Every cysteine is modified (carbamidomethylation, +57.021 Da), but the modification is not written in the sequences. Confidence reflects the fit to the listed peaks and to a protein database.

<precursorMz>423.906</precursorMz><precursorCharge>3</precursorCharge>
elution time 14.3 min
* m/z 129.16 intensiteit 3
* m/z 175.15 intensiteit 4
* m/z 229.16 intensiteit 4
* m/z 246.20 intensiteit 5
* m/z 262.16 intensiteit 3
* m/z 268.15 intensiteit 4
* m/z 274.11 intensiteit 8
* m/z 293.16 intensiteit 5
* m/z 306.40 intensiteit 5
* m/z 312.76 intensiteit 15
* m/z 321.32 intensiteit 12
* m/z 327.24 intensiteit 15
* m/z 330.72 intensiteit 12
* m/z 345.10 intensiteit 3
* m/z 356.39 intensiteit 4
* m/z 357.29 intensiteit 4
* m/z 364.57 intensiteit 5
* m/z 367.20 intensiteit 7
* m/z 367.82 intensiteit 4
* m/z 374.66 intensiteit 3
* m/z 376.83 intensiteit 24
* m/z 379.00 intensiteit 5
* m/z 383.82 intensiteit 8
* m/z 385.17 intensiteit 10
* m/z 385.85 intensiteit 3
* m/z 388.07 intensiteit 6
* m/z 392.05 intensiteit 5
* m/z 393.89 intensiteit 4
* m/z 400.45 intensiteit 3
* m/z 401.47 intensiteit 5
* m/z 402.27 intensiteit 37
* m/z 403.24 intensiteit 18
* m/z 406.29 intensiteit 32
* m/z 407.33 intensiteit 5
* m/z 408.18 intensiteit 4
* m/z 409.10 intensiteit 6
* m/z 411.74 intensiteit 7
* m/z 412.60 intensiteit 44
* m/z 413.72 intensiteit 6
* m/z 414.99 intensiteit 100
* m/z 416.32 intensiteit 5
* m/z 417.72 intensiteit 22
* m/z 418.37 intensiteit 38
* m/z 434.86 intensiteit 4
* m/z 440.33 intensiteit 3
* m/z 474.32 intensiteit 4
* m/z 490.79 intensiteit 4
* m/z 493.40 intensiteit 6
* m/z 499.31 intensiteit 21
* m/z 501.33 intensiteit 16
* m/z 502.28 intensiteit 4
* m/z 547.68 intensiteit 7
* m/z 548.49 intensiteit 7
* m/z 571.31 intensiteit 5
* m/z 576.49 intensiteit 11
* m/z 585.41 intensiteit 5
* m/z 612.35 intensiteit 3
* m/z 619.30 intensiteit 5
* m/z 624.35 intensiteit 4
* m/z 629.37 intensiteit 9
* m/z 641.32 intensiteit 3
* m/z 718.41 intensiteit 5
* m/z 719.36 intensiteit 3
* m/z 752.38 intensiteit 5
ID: KRPSGDQVQVR
Probability: 0.99
Close rivals: none
Mods: none | Intensity explained: 17% | Protein: Glutamyl aminopeptidase (ENPEP, Q07075) | Species: Homo sapiens | Peptide ends: one end was not made by the enzyme | Residues the ladder does not order: R2-D6
Fragment assignments:
175.15	y1
274.11	y2
321.32	b6^2
385.17	b7^2 or y3-NH3
402.27	y3
501.33	y4
502.28	y4 13C
571.31	y10^2
629.37	y5
641.32	b6

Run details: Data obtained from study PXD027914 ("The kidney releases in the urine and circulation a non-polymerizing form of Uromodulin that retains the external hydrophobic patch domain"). The sample under study is from Homo sapiens. The study asks whether a non-polymerizing form of uromodulin that keeps the external hydrophobic patch (THP+EHP) exists in urine and serum. Uromodulin was immunoprecipitated from human urine (after removing polymerizing THP) or from serum and digested with trypsin or chymotrypsin to map its C terminus by LC-MS/MS with different fragmentation modes. Sample details: method: Orbitrap Fusion Lumos, chymotrypsin digest, CID. The proteins were cleaved with chymotrypsin. Fragmented using CID. Fragment tolerance: 0.5 m/z.